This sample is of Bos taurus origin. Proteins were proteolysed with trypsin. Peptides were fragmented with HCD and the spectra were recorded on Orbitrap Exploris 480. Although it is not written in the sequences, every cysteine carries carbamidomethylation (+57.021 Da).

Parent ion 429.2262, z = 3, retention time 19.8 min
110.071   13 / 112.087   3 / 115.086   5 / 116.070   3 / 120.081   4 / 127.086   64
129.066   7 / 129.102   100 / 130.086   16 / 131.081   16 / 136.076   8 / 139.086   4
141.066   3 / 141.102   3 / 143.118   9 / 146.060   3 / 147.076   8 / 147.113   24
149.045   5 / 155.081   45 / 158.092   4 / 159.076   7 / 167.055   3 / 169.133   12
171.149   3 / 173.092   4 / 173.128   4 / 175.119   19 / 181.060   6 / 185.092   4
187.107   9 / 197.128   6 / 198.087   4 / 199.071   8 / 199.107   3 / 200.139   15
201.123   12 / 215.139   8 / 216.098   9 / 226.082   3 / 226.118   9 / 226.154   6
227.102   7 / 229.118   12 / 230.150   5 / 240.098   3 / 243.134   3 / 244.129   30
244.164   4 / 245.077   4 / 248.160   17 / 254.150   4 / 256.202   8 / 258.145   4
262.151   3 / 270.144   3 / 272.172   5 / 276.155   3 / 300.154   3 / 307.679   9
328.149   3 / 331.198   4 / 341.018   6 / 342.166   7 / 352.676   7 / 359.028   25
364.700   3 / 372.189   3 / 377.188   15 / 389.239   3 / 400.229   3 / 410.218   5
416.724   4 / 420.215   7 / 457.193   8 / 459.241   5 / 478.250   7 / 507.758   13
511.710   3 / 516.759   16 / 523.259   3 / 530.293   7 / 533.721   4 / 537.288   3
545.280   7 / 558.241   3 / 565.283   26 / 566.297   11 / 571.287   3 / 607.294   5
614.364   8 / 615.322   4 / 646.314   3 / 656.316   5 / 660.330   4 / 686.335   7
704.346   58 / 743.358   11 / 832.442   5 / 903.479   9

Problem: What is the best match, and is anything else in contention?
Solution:
1) GPVEAKPETETK (very high, 99%)

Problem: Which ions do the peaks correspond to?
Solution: [(129.102, "y(1)-H2O"), (127.086, "a(2)"), (704.346, "y(6)"), (155.081, "b(2)"), (147.113, "y(1)"), (248.160, "y(2)"), (516.759, "y(9)++"), (130.086, "y(1)-NH3"), (507.758, "y(9)-H2O++"), (566.297, "y(10)++"), (903.479, "y(8)"), (457.193, "int PETE"), (686.335, "y(6)-H2O"), (478.250, "y(4)"), (352.676, "y(6)++"), (226.154, "a(3)"), (410.218, "y(11)+++"), (607.294, "y(5)"), (832.442, "y(7)"), (230.150, "y(2)-H2O"), (254.150, "b(3)"), (416.724, "y(7)++"), (300.154, "int VEA"), (116.070, "y(2)-NH3++"), (328.149, "int PET"), (558.241, "int PETET")]